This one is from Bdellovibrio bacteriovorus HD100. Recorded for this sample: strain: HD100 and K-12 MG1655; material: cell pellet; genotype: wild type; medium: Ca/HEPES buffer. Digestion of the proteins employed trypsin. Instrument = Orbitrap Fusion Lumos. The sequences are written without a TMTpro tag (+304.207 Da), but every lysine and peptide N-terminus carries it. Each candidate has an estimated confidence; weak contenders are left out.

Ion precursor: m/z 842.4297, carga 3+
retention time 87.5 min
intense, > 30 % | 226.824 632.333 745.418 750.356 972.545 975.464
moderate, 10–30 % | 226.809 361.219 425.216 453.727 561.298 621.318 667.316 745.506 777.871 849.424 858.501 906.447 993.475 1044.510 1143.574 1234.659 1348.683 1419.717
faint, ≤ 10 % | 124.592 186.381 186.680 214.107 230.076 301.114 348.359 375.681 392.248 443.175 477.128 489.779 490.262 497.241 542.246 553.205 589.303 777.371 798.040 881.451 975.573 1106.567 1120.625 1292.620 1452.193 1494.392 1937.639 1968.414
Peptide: SNDEVGSLADNFNIIAAEVSR - confident, 99%
PTMs: only the fixed ones | Chemical formula: C101[13C]7H174N28[15N]2O39 | Precursor error: -2.3 ppm | Matched intensity: 57% | Cleavages seen: 16 of 20 | Taxon: Bdellovibrio bacteriovorus | Neutral mass: 2524.267 Da | Order not fixed by the main ion series: N2-D3, N11-F12, V19-R21
Peak assignments: internal ND at 230.076; internal ADN at 301.114; y3 at 361.219; b1 at 392.248; y4 at 490.262; y5 at 561.298; b3 at 621.318; y6 at 632.333; y7 at 745.418; b4 at 750.356; b5 at 849.424; y8 at 858.501; b6 at 906.447; y9 at 972.545; b7-H2O at 975.464; b7 at 993.475; b8 at 1106.567; b10 at 1292.620; y12 at 1348.683; y13 at 1419.717